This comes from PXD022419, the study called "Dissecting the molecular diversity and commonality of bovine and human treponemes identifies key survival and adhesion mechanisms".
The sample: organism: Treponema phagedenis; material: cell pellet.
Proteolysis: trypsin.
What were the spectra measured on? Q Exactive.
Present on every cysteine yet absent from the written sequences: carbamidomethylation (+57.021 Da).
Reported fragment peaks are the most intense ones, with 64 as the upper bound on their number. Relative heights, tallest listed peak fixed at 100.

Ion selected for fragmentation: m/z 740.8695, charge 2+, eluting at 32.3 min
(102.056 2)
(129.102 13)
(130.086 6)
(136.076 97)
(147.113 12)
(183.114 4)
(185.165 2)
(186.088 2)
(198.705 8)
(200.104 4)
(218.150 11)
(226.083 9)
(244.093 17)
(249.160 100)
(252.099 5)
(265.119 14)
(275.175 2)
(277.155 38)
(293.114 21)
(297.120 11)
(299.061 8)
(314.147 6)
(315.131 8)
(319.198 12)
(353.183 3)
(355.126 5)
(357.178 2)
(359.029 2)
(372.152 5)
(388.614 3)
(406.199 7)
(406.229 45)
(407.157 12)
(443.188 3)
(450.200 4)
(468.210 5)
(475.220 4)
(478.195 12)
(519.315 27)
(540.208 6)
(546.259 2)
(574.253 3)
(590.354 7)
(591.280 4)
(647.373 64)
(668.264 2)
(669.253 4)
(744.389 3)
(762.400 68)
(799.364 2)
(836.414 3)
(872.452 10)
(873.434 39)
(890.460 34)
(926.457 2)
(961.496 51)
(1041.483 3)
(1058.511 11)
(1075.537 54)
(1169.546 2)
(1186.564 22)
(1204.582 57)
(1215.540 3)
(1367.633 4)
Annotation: 147.113 [y1+ +K]; 218.150 [y2+ +A]; 319.198 [y3+ +T]; 406.229 [y4+ +S]; 519.315 [y5+ +L]; 590.354 [y6+ +A]; 647.373 [y7+ +G]; 762.400 [y8+ +D]; 890.460 [y9+ +Q]; 961.496 [y10+ +A]; 1075.537 [y11+ +N]; 1204.582 [y12+ +E]; 277.155 [b2+ +IY]; 406.199 [b3+ +E]; 591.280 [b5+ +NA]; 129.102 [y1-H2O+]; 130.086 [y1-NH3+]; 744.389 [y8-H2O+]; 872.452 [y9-H2O+]; 873.434 [y9-NH3+]; 1058.511 [y11-NH3+]; 1186.564 [y12-H2O+]; 574.253 [b5-NH3+]; 249.160 [a2+]; 186.088 [int. NA]; 200.104 [int. AQ]; 226.083 [int. EN-H2O]; 244.093 [int. EN]; 265.119 [int. YE-CO]; 293.114 [int. YE]; 297.120 [int. ENA-H2O]; 314.147 [int. NAQ]; 315.131 [int. ENA]; 357.178 [int. DGAL]; 372.152 [int. AQDG]; 407.157 [int. YEN]; 443.188 [int. ENAQ]; 478.195 [int. YENA]; 102.056 [E immonium]; 136.076 [Y immonium]
Leading candidate: IYENAQDGALSTAK
Certainty: 0.99
Other contenders: none in contention
PTMs: none; Molecular formula: C63H101N17O24; Precursor mass error: +2.6 ppm; Bond coverage: 12 of 13; Protein: ABC transporter, ATP-binding protein (FUT82_03480, A0A0B7H0T4); Residues: 14-27; Precursor neutral mass: 1479.724 Da; Residues the ladder does not order: I1-Y2